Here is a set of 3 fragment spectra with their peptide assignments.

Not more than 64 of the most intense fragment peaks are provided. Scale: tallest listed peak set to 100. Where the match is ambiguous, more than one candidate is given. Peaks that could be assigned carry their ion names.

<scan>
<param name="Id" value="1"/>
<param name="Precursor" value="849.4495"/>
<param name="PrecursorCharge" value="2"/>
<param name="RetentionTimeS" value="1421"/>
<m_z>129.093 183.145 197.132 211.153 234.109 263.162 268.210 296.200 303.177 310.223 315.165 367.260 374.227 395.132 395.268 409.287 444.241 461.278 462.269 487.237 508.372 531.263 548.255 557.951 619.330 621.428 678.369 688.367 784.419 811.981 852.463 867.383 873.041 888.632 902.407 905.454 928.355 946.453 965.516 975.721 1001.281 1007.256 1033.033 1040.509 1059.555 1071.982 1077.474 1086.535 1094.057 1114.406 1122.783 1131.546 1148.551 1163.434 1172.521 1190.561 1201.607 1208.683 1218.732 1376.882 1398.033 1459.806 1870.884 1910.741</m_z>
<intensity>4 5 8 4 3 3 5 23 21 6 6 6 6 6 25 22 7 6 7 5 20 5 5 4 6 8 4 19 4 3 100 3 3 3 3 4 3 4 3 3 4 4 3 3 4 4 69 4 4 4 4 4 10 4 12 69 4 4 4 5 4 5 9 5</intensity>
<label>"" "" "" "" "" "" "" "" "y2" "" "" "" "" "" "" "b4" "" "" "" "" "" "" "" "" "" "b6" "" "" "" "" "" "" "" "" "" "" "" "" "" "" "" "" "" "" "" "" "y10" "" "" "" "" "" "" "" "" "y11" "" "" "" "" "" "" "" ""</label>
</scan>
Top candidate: IPVVVISGSPTTEDQR
Confidence: 85%
Alternative assignments: something else - 15%
Modifications: none; Matched intensity: 30%

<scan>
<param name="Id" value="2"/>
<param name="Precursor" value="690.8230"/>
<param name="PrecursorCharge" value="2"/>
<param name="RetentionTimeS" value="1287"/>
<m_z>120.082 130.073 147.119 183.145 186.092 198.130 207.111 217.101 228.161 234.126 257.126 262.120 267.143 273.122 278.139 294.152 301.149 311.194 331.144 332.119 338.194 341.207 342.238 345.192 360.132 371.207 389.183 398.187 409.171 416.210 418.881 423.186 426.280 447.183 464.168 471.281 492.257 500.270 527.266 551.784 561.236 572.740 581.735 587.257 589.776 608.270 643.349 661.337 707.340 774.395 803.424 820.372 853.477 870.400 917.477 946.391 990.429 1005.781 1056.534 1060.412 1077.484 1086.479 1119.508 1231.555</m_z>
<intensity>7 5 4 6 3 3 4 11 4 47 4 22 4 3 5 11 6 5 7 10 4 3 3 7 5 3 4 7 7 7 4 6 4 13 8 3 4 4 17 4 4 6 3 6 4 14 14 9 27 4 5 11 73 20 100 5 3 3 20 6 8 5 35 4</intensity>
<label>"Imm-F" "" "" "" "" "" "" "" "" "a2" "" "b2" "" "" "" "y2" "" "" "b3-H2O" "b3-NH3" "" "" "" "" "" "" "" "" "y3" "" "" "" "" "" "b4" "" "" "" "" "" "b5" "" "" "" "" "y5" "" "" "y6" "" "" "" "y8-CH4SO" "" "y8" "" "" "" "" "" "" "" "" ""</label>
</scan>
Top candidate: NFSDPIVQADM(ox)K
Confidence: 95%
Modifications: oxidation on M11; Matched intensity: 50%

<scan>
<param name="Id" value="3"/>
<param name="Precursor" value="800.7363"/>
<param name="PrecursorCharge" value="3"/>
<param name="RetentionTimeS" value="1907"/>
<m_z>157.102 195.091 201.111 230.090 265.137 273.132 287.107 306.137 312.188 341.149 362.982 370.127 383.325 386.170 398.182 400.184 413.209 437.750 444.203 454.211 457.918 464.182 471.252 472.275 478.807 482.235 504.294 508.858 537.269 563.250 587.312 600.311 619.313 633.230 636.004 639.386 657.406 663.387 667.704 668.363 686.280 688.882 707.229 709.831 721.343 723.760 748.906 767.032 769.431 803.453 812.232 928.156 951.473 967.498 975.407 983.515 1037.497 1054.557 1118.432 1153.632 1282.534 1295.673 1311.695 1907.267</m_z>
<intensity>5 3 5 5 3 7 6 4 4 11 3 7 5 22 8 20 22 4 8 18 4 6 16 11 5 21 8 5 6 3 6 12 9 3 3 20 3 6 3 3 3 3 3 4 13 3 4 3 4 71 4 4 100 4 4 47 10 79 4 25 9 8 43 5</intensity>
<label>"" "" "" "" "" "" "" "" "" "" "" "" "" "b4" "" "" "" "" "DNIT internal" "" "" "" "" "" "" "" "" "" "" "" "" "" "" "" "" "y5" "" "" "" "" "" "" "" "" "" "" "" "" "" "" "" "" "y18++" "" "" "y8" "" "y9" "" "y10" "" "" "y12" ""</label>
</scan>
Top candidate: VGDNITGGDIFGTVAENTLITHR
Confidence: 90%
Modifications: none; Matched intensity: 44%

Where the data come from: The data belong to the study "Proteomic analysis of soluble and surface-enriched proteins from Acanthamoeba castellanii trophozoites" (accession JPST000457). Trophozoite soluble and surface-enriched protein fractions separated by SDS-PAGE; excised bands in-gel digested; peptides analysed by nanoESI LC-MS/MS. Conditions of this sample: organism: Acanthamoeba castellanii; material: trophozoite cells; method: SDS-PAGE gel bands, nanoESI LC-MS/MS. Cleaved with trypsin.